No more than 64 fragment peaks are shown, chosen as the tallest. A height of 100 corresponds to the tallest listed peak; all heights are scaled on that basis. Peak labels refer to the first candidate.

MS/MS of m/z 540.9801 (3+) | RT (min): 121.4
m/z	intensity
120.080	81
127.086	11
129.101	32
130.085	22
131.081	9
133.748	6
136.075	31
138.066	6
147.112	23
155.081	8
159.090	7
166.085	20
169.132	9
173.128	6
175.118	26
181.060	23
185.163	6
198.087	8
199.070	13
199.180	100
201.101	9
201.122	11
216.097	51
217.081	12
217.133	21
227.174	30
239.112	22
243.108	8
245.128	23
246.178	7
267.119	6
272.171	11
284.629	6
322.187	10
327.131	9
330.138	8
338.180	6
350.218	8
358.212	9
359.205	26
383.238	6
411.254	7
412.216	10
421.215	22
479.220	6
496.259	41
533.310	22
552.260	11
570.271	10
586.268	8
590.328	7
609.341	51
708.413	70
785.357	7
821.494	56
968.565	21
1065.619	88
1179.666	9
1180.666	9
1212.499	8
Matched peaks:
* 175.118 = y1
* 272.171 = y2
* 359.205 = y3
* 496.259 = y4
* 609.341 = y5
* 708.413 = y6
* 821.494 = y7
* 411.254 = y7++
* 968.565 = y8
* 1065.619 = y9
* 533.310 = y9++
* 1179.666 = y10
* 590.328 = y10++
* 227.174 = b2
* 199.180 = a2
* 173.128 = int(LS-CO)
* 198.087 = int(SQ-H2O)
* 201.122 = int(LS)
* 216.097 = int(SQ)
* 217.133 = int(PF-CO)
* 243.108 = int(QN)
* 245.128 = int(PF)
* 330.138 = int(SQN)
* 338.180 = int(LHS)
* 350.218 = int(VLH)
* 358.212 = int(PFI)
* 120.080 = imm F
* 1180.666 = y10 isotope
Leading candidate: LLSQNPFIVLHSPR, 99%
Mods: none
Chemical formula: C75H121N21O19
Share of listed intensity explained: 67%
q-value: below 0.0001
Protein: Transcription termination factor 2, mitochondrial (Mterf2, Q8BKY8)
Organism: Mus musculus
Precursor neutral mass: 1619.918 Da

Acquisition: The sample analysed here came from Mus musculus. Proximity labeling proteomics was used to identify the proteome of plaque-associated axonal spheroids in Alzheimer's disease model mice. Brain sections from 5XFAD mice were labeled using Lamp1 as the bait and compared with a control labeling reaction. The peptides result from digestion with trypsin. Instrument and fragmentation method: Q Exactive, HCD.